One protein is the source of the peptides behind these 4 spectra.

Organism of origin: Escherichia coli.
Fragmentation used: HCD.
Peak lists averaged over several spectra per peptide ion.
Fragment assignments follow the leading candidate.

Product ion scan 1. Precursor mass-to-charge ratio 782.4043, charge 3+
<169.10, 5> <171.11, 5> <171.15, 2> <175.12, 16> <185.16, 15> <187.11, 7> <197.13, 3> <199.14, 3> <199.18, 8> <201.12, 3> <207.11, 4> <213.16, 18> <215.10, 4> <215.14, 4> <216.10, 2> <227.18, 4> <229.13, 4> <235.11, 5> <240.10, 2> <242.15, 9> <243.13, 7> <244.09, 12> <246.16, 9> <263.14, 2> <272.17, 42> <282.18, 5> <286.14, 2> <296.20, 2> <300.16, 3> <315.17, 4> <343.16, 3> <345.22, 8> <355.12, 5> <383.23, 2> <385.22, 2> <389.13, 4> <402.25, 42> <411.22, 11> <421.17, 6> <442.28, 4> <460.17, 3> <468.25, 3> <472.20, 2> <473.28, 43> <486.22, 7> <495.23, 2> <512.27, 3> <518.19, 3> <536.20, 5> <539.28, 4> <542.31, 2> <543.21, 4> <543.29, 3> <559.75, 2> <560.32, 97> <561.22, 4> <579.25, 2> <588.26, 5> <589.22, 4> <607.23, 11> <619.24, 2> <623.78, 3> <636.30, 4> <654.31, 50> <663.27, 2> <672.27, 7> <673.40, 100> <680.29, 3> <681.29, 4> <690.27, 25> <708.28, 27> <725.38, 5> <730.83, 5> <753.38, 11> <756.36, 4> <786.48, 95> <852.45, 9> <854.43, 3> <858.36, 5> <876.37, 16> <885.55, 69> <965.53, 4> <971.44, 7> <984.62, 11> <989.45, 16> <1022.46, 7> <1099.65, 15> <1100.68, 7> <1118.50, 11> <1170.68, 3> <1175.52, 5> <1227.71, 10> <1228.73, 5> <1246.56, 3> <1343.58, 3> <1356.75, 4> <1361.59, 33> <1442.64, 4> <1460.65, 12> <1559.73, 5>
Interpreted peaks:
ion	m/z
int. PA	169.10
int. VA	171.11
int. VV-CO	171.15
y1	175.12
int. VL-CO	185.16
int. DV-CO	187.11
int. VV	199.14
int. LI-CO	199.18
int. IS	201.12
a2	207.11
int. VL	213.16
int. DV	215.10
int. LE-CO	215.14
int. SAG	216.10
int. LI	227.18
y2-NH3	229.13
b2	235.11
int. LE	243.13
int. GAD	244.09
y2	246.16
int. PAL	282.18
int. ADV	286.14
int. LEG	300.16
int. SAGV	315.17
int. GADV	343.16
y3	345.22
int. TPAL	383.23
y4-NH3	385.22
int. SGED	389.13
y4	402.25
int. PALE	411.22
b4	421.17
int. PALEG	468.25
y5	473.28
b5-H2O	518.19
b5	536.20
int. PALEGA	539.28
y6-H2O	542.31
y6-NH3	543.29
y6	560.32
a6	579.25
b6-H2O	589.22
b6	607.23
y7	673.40
a7	680.29
b7-H2O	690.27
b7	708.28
y8	786.48
b9-H2O	858.36
b9	876.37
y9	885.55
b10-H2O	971.44
y10	984.62
b10	989.45
y11	1099.65
b11	1118.50
y12	1170.68
b12	1175.52
y13	1227.71
y13 M+1	1228.73
b13	1246.56
b14-H2O	1343.58
y14	1356.75
b14	1361.59
b15-H2O	1442.64
b15	1460.65
b16	1559.73
Proposed peptide: FSGEDATPALEGADVVLISAGVAR (0.99)

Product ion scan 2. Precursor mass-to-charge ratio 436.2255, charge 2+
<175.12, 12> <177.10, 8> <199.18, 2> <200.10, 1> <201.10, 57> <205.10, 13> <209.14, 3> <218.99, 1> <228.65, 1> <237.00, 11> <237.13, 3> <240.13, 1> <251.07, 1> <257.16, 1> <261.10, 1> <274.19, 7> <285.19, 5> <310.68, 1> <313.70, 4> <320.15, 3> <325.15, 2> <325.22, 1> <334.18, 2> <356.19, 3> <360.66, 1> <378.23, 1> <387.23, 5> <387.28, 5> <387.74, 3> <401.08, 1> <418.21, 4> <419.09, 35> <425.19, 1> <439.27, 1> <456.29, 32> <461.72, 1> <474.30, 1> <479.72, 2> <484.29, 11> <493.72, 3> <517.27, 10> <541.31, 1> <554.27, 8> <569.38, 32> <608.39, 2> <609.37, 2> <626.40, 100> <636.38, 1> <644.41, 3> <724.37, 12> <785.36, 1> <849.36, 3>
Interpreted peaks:
ion	m/z
y1	175.12
a2	177.10
b2	205.10
y4-H3PO4(2+)	228.65
y2-NH3	257.16
y2	274.19
y5-H3PO4(2+)	285.19
y6-H3PO4(2+)	313.70
y5(2+)	334.18
y4-H3PO4	456.29
y4	554.27
y5-H3PO4	569.38
y6-H3PO4	626.40
y6	724.37
Proposed peptide: FGLS(ph)LVR (0.99)

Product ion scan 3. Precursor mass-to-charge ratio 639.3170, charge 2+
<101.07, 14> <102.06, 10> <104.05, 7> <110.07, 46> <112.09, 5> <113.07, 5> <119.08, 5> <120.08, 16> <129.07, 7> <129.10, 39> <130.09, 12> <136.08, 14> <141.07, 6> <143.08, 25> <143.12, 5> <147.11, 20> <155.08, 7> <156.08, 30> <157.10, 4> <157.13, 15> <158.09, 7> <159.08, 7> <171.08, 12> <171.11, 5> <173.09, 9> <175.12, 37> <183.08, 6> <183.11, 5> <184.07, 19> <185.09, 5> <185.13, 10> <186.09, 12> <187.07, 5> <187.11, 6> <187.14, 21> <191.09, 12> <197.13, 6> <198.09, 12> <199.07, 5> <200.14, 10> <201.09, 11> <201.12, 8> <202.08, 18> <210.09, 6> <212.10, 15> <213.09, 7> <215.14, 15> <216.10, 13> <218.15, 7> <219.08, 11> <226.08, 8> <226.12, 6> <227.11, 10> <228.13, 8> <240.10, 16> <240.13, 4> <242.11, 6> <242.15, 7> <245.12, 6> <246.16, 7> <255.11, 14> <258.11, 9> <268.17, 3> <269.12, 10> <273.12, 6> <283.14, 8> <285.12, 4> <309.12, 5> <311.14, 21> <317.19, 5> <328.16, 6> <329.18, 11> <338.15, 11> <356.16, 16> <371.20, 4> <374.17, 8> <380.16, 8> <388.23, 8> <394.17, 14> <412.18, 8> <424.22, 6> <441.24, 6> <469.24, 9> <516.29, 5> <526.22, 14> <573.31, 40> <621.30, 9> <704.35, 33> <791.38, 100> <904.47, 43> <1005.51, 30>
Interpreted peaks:
ion	m/z
imm Q	101.07
imm M	104.05
imm R-NH3	112.09
y1-NH3	158.09
y1	175.12
b3-H2O	184.07
int. GSA-H2O	198.09
b3	202.08
int. GSA	216.10
a4	245.12
y2	246.16
b4-H2O	255.11
b4	273.12
y3	317.19
int. GQAA	328.16
b5-H2O	356.16
y4-NH3	371.20
b5	374.17
y4	388.23
b6-H2O	469.24
y5	516.29
y6	573.31
y7	704.35
y8	791.38
y9	904.47
y10	1005.51
Proposed peptide: GGSATLSMGQAAAR (0.99)

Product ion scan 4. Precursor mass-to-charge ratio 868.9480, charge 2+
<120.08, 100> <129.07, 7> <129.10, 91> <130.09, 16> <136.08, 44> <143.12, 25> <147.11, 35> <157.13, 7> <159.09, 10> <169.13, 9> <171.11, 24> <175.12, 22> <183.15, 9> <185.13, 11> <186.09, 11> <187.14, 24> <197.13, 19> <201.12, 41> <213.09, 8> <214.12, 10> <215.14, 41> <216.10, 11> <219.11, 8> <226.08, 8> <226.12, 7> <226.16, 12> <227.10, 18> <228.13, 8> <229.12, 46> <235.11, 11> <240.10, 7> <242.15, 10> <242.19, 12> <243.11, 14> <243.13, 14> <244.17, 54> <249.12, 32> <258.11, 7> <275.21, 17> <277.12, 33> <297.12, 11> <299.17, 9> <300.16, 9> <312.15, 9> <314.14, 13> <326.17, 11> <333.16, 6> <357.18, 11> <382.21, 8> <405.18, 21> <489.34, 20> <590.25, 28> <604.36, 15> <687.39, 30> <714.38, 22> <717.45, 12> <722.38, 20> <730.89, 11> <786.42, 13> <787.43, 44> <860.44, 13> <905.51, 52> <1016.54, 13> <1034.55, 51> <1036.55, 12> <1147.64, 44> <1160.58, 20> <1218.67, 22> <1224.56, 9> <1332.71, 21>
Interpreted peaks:
ion	m/z
imm F	120.08
y1-H2O	129.10
y1-NH3	130.09
y1	147.11
int. AL-CO	157.13
int. AL	185.13
int. NA	186.09
int. TL-CO	187.14
int. TL-H2O	197.13
int. LD-CO	201.12
int. TL	215.14
int. LD	229.12
int. EQ-H2O	240.10
int. LK	242.19
int. QN	243.11
int. LE	243.13
a2	249.12
int. EQ	258.11
y2	275.21
b2	277.12
int. NAL	299.17
int. LEG	300.16
int. QNA	314.14
b3	405.18
y4	489.34
b5	590.25
y5	604.36
y6	717.45
y13-NH3(2+)	722.38
y13(2+)	730.89
precursor-NH3(2+)	860.44
y8	905.51
y9-H2O	1016.54
y9	1034.55
y10	1147.64
y11	1218.67
y12	1332.71
Proposed peptide: FEQNALEGMLDTLKK (0.99)

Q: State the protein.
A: Malate dehydrogenase (mdh, P61889).

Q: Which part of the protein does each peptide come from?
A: FSGEDATPALEGADVVLISAGVAR (58-81), GGSATLSMGQAAAR (220-233), FGLSLVR (234-240), FEQNALEGMLDTLKK (287-301).

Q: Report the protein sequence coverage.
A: They account for 60 of the protein's 312 residues (19%).